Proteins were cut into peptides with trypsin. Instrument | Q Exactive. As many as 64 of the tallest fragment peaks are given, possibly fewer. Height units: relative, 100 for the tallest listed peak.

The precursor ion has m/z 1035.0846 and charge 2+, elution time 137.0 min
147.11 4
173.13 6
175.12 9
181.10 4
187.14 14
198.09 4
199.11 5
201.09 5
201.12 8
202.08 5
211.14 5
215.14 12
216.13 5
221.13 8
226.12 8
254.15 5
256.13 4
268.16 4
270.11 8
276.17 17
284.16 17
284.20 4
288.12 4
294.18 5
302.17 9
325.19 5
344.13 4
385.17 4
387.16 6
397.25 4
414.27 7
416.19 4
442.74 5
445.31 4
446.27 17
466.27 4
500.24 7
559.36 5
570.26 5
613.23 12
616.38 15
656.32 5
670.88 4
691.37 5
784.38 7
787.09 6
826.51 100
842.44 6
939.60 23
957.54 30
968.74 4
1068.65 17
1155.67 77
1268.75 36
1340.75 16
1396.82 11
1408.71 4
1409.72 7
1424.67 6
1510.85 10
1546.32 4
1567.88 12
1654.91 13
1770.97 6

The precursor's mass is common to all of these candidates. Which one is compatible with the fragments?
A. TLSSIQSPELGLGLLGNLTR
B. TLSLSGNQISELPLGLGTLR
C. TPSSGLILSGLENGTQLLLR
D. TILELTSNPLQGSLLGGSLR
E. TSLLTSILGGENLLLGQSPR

B - TLSLSGNQISELPLGLGTLR.

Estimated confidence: high, 99%
Annotation: 826.51 -> y8; 1155.67 -> y11; 1268.75 -> y12; 939.60 -> y9; 446.27 -> y4; 1068.65 -> y10; 284.16 -> b3-H2O; 616.38 -> y6; 187.14 -> a2; 1654.91 -> y16; 1567.88 -> y15; 215.14 -> b2; 1396.82 -> y13; 1510.85 -> y14; 302.17 -> b3; 175.12 -> y1; 201.12 -> int(LS); 784.38 -> b8-NH3; 173.13 -> int(LS-CO); 387.16 -> int(SGNQ); 211.14 -> int(LP); 656.32 -> b7-NH3; 559.36 -> y5; 397.25 -> b4-H2O; 268.16 -> int(PLG); 284.20 -> int(LGL)